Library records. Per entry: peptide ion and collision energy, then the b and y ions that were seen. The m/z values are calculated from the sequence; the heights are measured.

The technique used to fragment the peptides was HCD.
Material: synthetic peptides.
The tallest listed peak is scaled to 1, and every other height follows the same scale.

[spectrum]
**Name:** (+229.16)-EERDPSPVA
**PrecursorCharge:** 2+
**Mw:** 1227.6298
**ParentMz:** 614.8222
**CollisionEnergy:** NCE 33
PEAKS
189.123: 0.03 [y2+]
286.176: 0.62 [y3+]
359.213: 0.15 [b1+]
373.208: 0.05 [y4+]
380.195: 1.00 [b4++]
428.722: 0.03 [b5++]
470.261: 0.28 [y5+]
472.238: 0.34 [b6++]
488.255: 0.09 [b2+]
520.764: 0.14 [b7++]
570.298: 0.79 [b8++]
585.288: 0.03 [y6+]
644.357: 0.05 [b3+]
741.389: 0.07 [y7+]
759.383: 0.40 [b4+]
870.432: 0.12 [y8+]
943.468: 0.07 [b6+]

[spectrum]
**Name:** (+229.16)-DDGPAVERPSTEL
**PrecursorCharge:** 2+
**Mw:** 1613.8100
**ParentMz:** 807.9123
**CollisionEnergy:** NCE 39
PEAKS
132.102: 0.02 [y1+]
261.145: 0.02 [y2+]
345.197: 0.41 [b1+]
460.224: 1.00 [b2+]
517.246: 0.24 [b3+]
535.277: 0.14 [b8++]
546.277: 0.12 [y5+]
583.804: 0.02 [b9++]
614.298: 0.06 [b4+]
627.320: 0.01 [b10++]
677.844: 0.02 [b11++]
685.335: 0.53 [b5+]
702.378: 0.13 [y6+]
742.365: 0.08 [b12++]
784.404: 0.24 [b6+]
831.421: 0.04 [y7+]
913.446: 0.15 [b7+]
930.489: 0.10 [y8+]
1001.526: 0.02 [y9+]
1098.579: 0.05 [y10+]
1155.600: 0.48 [y11+]
1270.627: 0.08 [y12+]

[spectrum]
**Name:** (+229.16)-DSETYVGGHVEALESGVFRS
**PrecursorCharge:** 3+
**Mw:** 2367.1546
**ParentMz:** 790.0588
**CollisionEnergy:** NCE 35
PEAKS
345.197: 0.43 [b1+]
561.272: 0.14 [b3+]
565.309: 0.10 [y5+]
588.280: 1.00 [b9++]
637.814: 0.20 [b10++]
652.341: 0.27 [y6+]
662.319: 0.37 [b4+]
665.841: 0.16 [y12++]
702.336: 0.25 [b11++]
737.854: 0.23 [b12++]
781.384: 0.33 [y7+]
825.383: 0.55 [b5+]
894.468: 0.29 [y8+]
924.451: 0.33 [b6+]
965.505: 0.39 [y9+]
981.473: 0.29 [b7+]
1038.494: 0.88 [b8+]
1094.548: 0.82 [y10+]
1193.616: 0.46 [y11+]

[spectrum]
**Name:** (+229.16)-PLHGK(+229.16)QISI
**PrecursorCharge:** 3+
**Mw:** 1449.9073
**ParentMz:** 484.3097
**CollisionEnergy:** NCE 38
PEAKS
110.071: 1.00 [H immonium]
132.102: 0.08 [y1+]
219.134: 0.11 [y2+]
289.187: 0.38 [b3++]
317.697: 0.22 [b4++]
440.307: 0.94 [b2+]
496.326: 0.46 [b5++]
560.356: 0.33 [b6++]
577.366: 0.08 [b3+]
874.556: 0.08 [y6+]

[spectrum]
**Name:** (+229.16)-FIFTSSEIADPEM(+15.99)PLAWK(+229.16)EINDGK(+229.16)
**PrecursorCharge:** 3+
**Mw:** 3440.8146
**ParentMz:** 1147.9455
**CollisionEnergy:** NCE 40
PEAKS
376.276: 0.32 [y1+]
377.239: 0.91 [b1+]
433.297: 1.00 [y2+]
490.323: 0.73 [b2+]
548.324: 0.17 [y3+]
637.391: 0.49 [b3+]
662.367: 0.24 [y4+]
724.419: 0.06 [y8++]
738.439: 0.24 [b4+]
775.451: 0.14 [y5+]
825.471: 0.20 [b5+]
865.006: 0.09 [y11++]
904.494: 0.22 [y6+]
912.503: 0.18 [b6+]
1041.545: 0.58 [b7+]
1154.630: 0.23 [b8+]
1225.667: 0.14 [b9+]
1261.752: 0.11 [y7+]
1340.694: 0.34 [b10+]
1447.831: 0.07 [y8+]

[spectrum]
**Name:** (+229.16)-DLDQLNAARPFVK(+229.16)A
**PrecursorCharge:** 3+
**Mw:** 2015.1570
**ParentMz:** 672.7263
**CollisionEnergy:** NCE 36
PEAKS
345.197: 0.50 [b1+]
395.755: 0.12 [y5++]
447.313: 0.25 [y2+]
458.281: 0.12 [b2+]
546.381: 0.25 [y3+]
573.308: 1.00 [b3+]
613.838: 0.50 [b9++]
693.450: 0.12 [y4+]
701.367: 0.50 [b4+]
722.435: 0.62 [y11++]
790.502: 1.00 [y5+]
814.451: 0.25 [b5+]
836.491: 0.25 [y13++]
928.494: 0.12 [b6+]

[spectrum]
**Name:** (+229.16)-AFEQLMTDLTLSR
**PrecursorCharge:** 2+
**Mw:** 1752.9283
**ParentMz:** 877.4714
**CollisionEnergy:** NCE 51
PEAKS
175.119: 0.61 [y1+]
262.151: 0.16 [y2+]
301.207: 1.00 [b1+]
375.235: 0.08 [y3+]
448.276: 0.49 [b2+]
476.283: 0.05 [y4+]
577.318: 0.79 [b3+]
589.367: 0.23 [y5+]
704.394: 0.06 [y6+]
705.377: 0.76 [b4+]
805.441: 0.01 [y7+]
818.461: 0.18 [b5+]
949.501: 0.02 [b6+]
1165.576: 0.02 [b8+]

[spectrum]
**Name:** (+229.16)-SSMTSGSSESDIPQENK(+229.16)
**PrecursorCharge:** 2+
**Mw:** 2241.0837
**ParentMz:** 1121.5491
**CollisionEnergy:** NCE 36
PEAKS
317.202: 0.09 [b1+]
376.276: 0.15 [y1+]
404.234: 0.13 [b2+]
490.319: 0.15 [y2+]
535.275: 0.09 [b3+]
619.361: 0.15 [y3+]
636.322: 0.13 [b4+]
688.349: 0.06 [y10++]
844.473: 1.00 [y5+]
867.408: 0.09 [b7+]
954.440: 0.07 [b8+]
957.557: 0.30 [y6+]
1072.584: 0.05 [y7+]
1083.483: 0.14 [b9+]
1159.616: 0.08 [y8+]
1170.515: 0.08 [b10+]
1285.542: 0.94 [b11+]
1288.658: 0.05 [y9+]
1398.626: 0.30 [b12+]

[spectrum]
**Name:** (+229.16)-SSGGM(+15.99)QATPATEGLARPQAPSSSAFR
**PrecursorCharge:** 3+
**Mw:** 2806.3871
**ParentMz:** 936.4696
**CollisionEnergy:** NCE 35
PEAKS
175.119: 0.58 [y1+]
317.202: 0.30 [b1+]
322.187: 0.05 [y2+]
376.190: 0.03 [y7++]
393.224: 0.05 [y3+]
404.234: 0.14 [b2+]
461.256: 0.10 [b3+]
480.257: 0.05 [y4+]
518.277: 0.24 [b4+]
524.265: 0.06 [y10++]
567.289: 0.04 [y5+]
602.315: 0.08 [y11++]
637.834: 0.05 [y12++]
665.313: 0.11 [b5+]
722.886: 0.68 [y14++]
751.373: 0.28 [y7+]
787.408: 0.14 [y15++]
793.371: 0.08 [b6+]
822.410: 0.17 [y8+]
837.932: 0.06 [y16++]
864.408: 0.11 [b7+]
873.450: 0.13 [y17++]
880.944: 0.08 [b16++]
921.977: 0.78 [y18++]
950.469: 0.11 [y9+]
965.456: 0.28 [b8+]
972.500: 0.22 [y19++]
1008.019: 0.28 [y20++]
1047.522: 1.00 [y10+]
1072.048: 0.20 [y21++]
1133.546: 0.04 [b10+]
1202.587: 0.05 [y24++]
1208.092: 0.05 [b23++]
1243.611: 0.04 [b24++]
1317.145: 0.06 [b25++]

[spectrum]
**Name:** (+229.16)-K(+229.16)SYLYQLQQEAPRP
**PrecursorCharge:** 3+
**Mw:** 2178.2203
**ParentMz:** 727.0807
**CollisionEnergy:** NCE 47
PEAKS
116.071: 0.18 [y1+]
272.172: 0.22 [y2+]
294.218: 0.25 [b1++]
337.734: 0.49 [b2++]
369.224: 0.26 [y3+]
419.265: 1.00 [b3++]
440.262: 0.54 [y4+]
475.807: 0.70 [b4++]
557.339: 0.35 [b5++]
569.304: 0.15 [y5+]
587.428: 0.31 [b1+]
621.368: 0.41 [b6++]
674.460: 0.17 [b2+]
677.910: 0.08 [b7++]
697.363: 0.14 [y6+]
825.421: 0.12 [y7+]
837.523: 0.25 [b3+]
938.505: 0.15 [y8+]
950.608: 0.14 [b4+]
1066.564: 0.08 [y9+]
1113.671: 0.09 [b5+]
1229.627: 0.08 [y10+]